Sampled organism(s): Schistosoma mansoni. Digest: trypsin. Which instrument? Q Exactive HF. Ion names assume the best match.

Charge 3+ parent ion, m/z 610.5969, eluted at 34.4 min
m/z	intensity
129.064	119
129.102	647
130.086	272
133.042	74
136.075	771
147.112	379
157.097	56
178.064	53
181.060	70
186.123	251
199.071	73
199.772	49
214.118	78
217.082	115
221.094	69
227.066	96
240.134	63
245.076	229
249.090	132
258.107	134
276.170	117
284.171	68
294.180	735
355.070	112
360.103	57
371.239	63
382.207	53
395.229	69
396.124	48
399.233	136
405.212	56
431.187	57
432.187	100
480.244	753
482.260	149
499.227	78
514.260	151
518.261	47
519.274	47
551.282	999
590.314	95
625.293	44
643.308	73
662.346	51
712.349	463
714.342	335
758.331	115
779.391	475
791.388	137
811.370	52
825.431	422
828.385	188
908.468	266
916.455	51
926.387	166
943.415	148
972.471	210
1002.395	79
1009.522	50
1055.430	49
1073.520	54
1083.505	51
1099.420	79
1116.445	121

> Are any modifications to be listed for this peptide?
No, there is none to report.

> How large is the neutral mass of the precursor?
Multiplying (m/z − 1.00728) by 3 gives a neutral mass of 1828.769 Da.

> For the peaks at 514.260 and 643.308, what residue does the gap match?
A residue mass of 129.043, that of glutamate (E), matches the observed gap of 129.048.

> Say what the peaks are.
internal AG (129.064), y1-H2O (129.102), y1-NH3 (130.086), imm. Y (136.075), y1 (147.112), b2 (186.123), internal NV (214.118), internal DE-CO (217.082), internal DE-H2O (227.066), internal DE (245.076), internal AGE (258.107), y2-H2O (276.170), y2 (294.180), internal DED (360.103), a4 (371.239), b4-NH3 (382.207), b4 (399.233), y3-H2O (405.212), y4 (480.244), b5 (514.260), y5 (551.282), b6-H2O (625.293), b6 (643.308), y6 (714.342), b7 (758.331), y7 (828.385), y8-NH3 (926.387), y8 (943.415), b9 (1002.395), y9-NH3 (1055.430), b10-NH3 (1099.420), b10 (1116.445)

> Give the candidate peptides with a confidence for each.
GKNVDEDEDNYAGEFK
Est. probability: 99%
Another precursor seems to contribute: M(ox)TM(ox)LTESTFK (2+, m/z 610.78): b2 (249.090), y3 (395.229), b3 (396.124), y4 (482.260), y6 (712.349), y7 (825.431), y8 (972.471), y9 (1073.520)